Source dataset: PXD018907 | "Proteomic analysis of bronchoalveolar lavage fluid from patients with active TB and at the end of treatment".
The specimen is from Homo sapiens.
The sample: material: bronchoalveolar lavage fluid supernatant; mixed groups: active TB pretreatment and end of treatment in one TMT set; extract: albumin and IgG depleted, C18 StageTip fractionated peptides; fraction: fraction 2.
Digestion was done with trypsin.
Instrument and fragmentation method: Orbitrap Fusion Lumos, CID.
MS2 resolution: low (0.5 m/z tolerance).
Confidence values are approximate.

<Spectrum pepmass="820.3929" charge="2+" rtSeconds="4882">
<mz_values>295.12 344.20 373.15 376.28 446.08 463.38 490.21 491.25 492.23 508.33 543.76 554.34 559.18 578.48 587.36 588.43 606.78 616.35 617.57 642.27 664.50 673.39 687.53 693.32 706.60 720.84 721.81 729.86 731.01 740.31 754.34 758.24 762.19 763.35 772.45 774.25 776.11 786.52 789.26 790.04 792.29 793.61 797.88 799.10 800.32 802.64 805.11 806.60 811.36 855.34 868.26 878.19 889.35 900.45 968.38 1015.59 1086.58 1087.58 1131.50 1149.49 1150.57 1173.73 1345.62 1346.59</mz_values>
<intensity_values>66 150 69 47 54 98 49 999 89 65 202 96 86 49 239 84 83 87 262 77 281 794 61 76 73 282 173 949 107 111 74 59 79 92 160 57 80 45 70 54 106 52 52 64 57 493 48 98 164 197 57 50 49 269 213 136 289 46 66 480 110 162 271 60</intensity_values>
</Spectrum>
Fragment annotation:
- y2, 295.12
- y5, 554.34
- y7, 740.31
- y8, 868.26
- y11, 1149.49
- b1, 344.20
- b2, 491.25
- b5, 772.45
- b6, 900.45
- b7, 1015.59
- b8, 1086.58
- b11, 1345.62
- y11-H2O, 1131.50
- b5-H2O, 754.34
- a2, 463.38
- parent-H2O++, 811.36
- b2 iso1, 492.23
- b8 iso1, 1087.58
- y11 iso1, 1150.57
- b11 iso1, 1346.59
Peptide candidates:
* (+229.16)-NFPPSQDASGDLY - 99%
Chemical formula: C70[13C]4H107N16[15N]O25 | Theoretical neutral mass: 1638.7729 Da | Matched intensity: 37% | Cleavages seen: 7 of 12 | Specificity: one end was not made by the enzyme